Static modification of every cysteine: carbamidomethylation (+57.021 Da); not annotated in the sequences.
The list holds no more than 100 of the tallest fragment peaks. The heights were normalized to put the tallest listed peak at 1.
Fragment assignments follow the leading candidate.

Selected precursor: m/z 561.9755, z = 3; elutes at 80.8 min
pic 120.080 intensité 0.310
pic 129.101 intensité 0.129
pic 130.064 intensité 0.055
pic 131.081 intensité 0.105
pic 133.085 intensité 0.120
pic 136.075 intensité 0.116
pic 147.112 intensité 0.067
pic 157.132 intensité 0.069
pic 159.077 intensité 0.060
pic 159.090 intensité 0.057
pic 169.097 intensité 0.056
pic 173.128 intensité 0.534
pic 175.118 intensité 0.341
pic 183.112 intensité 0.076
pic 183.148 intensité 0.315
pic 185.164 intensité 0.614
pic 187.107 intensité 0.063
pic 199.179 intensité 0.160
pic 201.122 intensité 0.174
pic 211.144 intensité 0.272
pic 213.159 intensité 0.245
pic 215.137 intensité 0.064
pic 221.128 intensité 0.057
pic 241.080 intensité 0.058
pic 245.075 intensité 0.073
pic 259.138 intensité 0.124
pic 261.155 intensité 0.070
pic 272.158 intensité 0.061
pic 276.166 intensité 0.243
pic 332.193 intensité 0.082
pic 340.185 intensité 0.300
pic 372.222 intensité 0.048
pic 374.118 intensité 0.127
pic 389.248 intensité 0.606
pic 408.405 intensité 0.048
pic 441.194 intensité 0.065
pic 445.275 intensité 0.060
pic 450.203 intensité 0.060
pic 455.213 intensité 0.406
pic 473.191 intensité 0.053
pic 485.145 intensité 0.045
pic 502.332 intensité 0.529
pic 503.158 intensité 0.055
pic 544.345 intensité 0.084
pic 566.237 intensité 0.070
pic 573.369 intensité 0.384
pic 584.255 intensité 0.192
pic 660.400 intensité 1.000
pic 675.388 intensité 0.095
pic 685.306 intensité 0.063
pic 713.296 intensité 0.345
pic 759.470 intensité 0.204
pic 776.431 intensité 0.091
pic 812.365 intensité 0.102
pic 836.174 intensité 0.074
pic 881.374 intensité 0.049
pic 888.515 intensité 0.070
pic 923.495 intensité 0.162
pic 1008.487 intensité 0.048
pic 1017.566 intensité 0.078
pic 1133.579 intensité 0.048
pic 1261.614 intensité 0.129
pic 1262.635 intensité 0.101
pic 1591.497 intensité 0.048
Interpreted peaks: 660.40: y6; 185.16: a2; 389.25: y3; 502.33: y4; 455.21: int PLED; 573.37: y5; 713.30: int PLEDEE; 175.12: y1; 183.15: int LP-28; 340.19: int PLE; 211.14: int LP; 213.16: b2; 276.17: y2; 759.47: y7; 584.26: int PLEDE; 1261.61: y11; 374.12: int EDE; 259.14: y2-17; 131.08: int SA-28; 245.08: int ED; 888.52: y8; 215.14: int IT; 187.11: int VS; 272.16: int SAI; 159.08: int SA; 169.10: int VS-18; 503.16: int EDEE; 372.22: y3-17
Potential peptides: {"VLPLEDEEVSAIITR": "99%"}
Modified residues: none | Theoretical neutral mass: 1682.9091 Da | Matched intensity: 66% | Cleavages seen: 10 of 14 | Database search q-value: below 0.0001 | Source protein: Dihydrolipoyl dehydrogenase (lpd, A0A0K2GBB3) | Position in protein: 209-223 | Protein's organism: Nitrospira moscoviensis | Measured neutral mass: 1682.905 Da | Residues the ladder does not order: V1-L2, P3-L4, E5-E7
Probable co-eluting peptide: SIFTMVLAGGK (2+, m/z 562.31): 147.11: y1; 201.12: b2; 261.16: y3; 332.19: y4; 445.28: y5; 544.35: y6; 675.39: y7; 776.43: y8; 923.50: y9

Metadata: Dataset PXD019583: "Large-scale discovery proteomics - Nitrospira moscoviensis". The sample originates from Nitrospira moscoviensis. Experimental condition: run type: fraction series; strain: M-1; genome: NZ_CP011801.1; material: cells; medium: NOB mineral salts medium with nitrite; setting: membrane bioreactor, steady state; extract: soluble protein fraction, high pH reversed-phase fractionated; fraction: high pH fraction 8. For digestion, trypsin was used. Spectra were acquired on Q Exactive.